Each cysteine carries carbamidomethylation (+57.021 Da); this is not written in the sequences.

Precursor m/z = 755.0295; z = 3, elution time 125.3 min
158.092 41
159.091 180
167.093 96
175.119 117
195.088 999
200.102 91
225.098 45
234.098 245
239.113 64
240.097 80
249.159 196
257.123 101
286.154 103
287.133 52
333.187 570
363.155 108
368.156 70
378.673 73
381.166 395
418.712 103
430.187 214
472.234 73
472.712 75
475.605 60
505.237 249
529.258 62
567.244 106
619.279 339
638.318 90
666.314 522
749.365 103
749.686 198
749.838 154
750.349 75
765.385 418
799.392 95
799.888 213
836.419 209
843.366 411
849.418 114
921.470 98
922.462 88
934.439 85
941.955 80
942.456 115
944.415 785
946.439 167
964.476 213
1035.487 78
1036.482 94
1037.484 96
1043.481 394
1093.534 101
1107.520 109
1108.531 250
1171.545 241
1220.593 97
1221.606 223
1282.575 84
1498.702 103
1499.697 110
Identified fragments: 195.09 is b2; 944.42 is y9; 333.19 is y3; 666.31 is b5; 765.39 is b6; 843.37 is y8; 381.17 is b3; 1043.48 is y10; 619.28 is y6; 505.24 is y5; 1171.55 is y11; 430.19 is internal-GWW; 964.48 is b8; 836.42 is b7; 159.09 is W immonium; 175.12 is y1; 942.46 is y17 2+ iso1; 1499.70 is y14 iso1; 363.16 is b3-H2O; 567.24 is b4; 1498.70 is y14; 286.15 is internal-WV; 418.71 is b7 2+; 257.12 is internal-QQ; 1220.59 is b10; 167.09 is a2; 799.39 is y15 2+; 200.10 is internal-AQ; 638.32 is a5; 1282.58 is y12-NH3; 941.96 is y17 2+; 472.71 is y9 2+; 472.23 is internal-WWV; 378.67 is y7 2+; 529.26 is internal-GWWV; 225.10 is internal-SH; 158.09 is y1-NH3
Sequence: HGWWVVAQQQVTSHNGDASR - firm, 99%
PTMs: none | Formula: C98H143N33O30 | Calculated monoisotopic mass: 2262.0679 Da | Intensity explained: 73% | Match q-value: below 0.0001 | Measured neutral mass: 2262.067 Da | Order not shown by the fragments: H1-G2, G16-D17, A18-S19

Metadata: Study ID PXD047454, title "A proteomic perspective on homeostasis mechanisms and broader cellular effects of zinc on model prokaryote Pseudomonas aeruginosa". Origin (species): Pseudomonas aeruginosa PAO1. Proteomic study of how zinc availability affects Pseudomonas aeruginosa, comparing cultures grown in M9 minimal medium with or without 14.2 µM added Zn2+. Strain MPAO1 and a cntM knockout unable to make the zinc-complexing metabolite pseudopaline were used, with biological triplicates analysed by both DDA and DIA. Conditions of this sample: material: cells; medium: M9 minimal medium; time: 16 h (mid-log phase). The peptides come from proteins digested with trypsin. Instrument = Q Exactive.